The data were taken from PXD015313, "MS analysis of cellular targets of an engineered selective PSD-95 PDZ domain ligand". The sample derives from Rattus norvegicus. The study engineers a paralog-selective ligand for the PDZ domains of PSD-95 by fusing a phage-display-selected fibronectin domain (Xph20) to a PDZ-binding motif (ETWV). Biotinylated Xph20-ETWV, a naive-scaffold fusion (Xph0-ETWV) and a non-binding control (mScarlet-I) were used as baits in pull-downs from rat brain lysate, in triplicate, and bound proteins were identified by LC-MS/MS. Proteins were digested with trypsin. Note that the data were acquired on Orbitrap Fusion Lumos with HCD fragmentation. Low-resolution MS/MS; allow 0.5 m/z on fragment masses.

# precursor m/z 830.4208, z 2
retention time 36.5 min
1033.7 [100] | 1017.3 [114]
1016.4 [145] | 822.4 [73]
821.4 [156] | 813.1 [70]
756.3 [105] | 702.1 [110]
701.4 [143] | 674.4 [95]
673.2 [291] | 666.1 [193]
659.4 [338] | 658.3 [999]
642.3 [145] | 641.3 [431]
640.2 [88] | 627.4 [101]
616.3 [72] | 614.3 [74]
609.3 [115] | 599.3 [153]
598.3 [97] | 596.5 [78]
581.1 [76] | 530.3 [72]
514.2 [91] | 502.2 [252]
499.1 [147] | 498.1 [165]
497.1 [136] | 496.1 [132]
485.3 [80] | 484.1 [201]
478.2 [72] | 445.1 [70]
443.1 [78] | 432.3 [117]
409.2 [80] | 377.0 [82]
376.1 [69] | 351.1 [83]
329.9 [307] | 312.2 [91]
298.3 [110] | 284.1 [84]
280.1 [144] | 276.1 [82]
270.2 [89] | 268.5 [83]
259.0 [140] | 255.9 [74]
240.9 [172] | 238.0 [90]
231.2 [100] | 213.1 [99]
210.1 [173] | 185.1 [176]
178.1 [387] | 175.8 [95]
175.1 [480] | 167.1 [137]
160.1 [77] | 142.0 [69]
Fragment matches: y5 (658.3), y1 (175.1), y5-NH3 (641.3), y5 isotope (659.4), b3 (329.9), y11²⁺ (666.1), b2-H2O (240.9), prec-H2O²⁺ (821.4), a6 (599.3), y5-NH3 isotope (642.3), y12²⁺ (701.4), b2 (259.0), b5-H2O (496.1), y3 (432.3), b6-H2O (609.3), b7-H2O or y6-NH3 (756.3), b6 (627.4), y8 (1033.7), a2 (231.2), b5 (514.2), b4-H2O (409.2)
Ranking:
1. EEAPSIFLDPETRR (prob. 0.99)
Mods: none; Formula: C72H114N20O25; Precursor error: +0.4 ppm; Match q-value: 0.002; From protein: Propionyl-CoA carboxylase alpha chain, mitochondrial (Pcca, P14882); Protein's organism: Rattus norvegicus; Precursor neutral mass: 1658.827 Da; Order taken from the database: P4-S5, F7-D9, P10-E11, T12-R13